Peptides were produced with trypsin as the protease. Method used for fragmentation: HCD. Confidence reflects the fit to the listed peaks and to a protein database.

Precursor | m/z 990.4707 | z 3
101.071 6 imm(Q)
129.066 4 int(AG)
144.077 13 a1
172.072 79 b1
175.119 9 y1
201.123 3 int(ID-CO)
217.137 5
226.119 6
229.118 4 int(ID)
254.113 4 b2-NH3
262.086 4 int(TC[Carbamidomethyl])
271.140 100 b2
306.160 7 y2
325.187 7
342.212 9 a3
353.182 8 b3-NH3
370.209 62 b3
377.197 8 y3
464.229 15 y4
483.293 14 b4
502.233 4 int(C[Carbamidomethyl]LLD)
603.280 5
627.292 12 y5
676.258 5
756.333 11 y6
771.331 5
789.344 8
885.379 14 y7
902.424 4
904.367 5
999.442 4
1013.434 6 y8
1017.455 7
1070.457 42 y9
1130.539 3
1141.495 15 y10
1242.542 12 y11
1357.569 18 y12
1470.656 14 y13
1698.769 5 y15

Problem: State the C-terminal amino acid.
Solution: Arginine, symbol R.

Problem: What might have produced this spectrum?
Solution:
* [Carbamyl]-QVVIDGETC[Carbamidomethyl]LLDILDTAGQEEYSAMR - 0.99